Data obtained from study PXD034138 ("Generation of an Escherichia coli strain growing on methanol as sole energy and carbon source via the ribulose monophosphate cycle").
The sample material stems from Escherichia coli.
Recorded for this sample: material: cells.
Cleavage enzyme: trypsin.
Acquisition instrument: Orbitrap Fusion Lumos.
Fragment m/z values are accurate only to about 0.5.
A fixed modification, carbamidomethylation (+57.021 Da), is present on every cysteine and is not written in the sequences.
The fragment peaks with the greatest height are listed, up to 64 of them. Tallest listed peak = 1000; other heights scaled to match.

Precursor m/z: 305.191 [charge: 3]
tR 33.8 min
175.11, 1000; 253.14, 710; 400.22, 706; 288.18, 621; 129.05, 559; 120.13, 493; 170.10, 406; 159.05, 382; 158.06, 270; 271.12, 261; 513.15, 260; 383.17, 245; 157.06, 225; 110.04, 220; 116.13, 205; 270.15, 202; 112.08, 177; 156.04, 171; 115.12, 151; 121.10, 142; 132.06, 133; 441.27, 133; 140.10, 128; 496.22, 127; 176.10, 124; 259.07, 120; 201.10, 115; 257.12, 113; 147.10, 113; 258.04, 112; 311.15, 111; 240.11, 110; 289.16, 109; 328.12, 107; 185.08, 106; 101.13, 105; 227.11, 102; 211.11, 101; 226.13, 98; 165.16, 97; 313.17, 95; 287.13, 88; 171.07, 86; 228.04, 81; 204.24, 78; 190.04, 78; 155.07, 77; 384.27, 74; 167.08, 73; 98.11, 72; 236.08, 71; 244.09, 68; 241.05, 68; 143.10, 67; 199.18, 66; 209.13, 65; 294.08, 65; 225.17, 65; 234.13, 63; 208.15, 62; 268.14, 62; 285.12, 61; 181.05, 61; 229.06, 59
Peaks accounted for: 175.11 is y1 +R, 288.18 is y2 +I, 513.15 is b4, 257.12 is b4^2, 253.14 is b2-NH3, 270.15 is b2 or y2-H2O
Peptide: IRQDIIR
Confidence in the match: 0.99
Not ruled out: none found
Chemical formula: C39H72N14O11
Backbone bonds with an ion: 3 of 6
Protein match: Chromosome partition protein MukB (mukB, Q8XDG0)